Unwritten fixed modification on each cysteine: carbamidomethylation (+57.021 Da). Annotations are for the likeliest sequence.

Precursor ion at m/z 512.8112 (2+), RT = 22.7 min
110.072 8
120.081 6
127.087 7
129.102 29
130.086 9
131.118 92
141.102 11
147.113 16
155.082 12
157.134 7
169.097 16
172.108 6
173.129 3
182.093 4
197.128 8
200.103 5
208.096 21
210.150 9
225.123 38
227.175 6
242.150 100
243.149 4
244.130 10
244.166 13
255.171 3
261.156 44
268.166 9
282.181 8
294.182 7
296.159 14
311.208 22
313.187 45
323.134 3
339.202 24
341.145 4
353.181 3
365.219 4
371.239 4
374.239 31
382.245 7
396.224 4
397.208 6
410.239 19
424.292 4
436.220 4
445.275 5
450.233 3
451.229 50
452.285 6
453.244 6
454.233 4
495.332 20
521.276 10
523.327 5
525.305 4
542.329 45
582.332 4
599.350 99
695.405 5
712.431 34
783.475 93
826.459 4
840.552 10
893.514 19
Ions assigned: int. GP-CO 127.09, y1-H2O 129.10, y1-NH3 130.09, int. PA-CO 141.10, y1 147.11, int. GP 155.08, int. PA 169.10, int. QA-CO 172.11, int. QA 200.10, b2-NH3 225.12, b2 242.15, y2-NH3 244.13, y2 261.16, int. LGP 268.17, int. PAL 282.18, b3-NH3 296.16, b3 313.19, int. ALGP 339.20, y3 374.24, int. PALN 396.22, y4 445.28, y5-NH3 525.31, y5 542.33, y6 599.35, y7-NH3 695.41, y7 712.43, y8 783.48
Sequences that fit:
* LQALGPALNK, probability 99%
Modifications: none
Formula: C46H81N13O13
Monoisotopic mass: 1023.6077 Da
Cleavages seen: 8 of 9
Source protein: Prohibitin (ACA1_291550, L8HJF7)
Location: 5-14
Species: Acanthamoeba castellanii

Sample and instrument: Organism(s): Acanthamoeba castellanii str. Neff. Sample details: strain: Neff; material: purified mature cyst walls. Peptides were generated by digestion with trypsin.